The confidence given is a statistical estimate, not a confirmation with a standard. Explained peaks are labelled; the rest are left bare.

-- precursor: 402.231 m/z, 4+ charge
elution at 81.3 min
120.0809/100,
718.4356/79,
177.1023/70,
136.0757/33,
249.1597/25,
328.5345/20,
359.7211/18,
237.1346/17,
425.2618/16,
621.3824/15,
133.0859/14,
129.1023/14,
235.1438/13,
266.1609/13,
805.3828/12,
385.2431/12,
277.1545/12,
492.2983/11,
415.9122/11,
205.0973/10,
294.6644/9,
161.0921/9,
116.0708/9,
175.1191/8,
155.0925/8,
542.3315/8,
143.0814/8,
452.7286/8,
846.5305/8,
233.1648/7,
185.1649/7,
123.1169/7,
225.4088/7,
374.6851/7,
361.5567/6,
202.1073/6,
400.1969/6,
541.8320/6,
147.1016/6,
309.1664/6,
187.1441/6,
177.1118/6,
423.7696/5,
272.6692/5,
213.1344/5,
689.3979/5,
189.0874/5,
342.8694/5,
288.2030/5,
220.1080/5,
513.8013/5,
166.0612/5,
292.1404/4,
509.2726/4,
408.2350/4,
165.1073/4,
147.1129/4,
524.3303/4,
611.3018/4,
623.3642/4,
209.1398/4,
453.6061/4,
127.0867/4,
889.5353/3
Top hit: unassigned

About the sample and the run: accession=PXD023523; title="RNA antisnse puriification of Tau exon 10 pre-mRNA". The sample under study is from Homo sapiens. Sample conditions: strain: SH-SY5Y; material: cells; genotype: stably expressing Tau minigene; treatment: GAPDH mRNA probe pull-down (control); extract: RNA antisense purification after UV crosslinking. The digestion used trypsin. Setup: Q Exactive HF, HCD.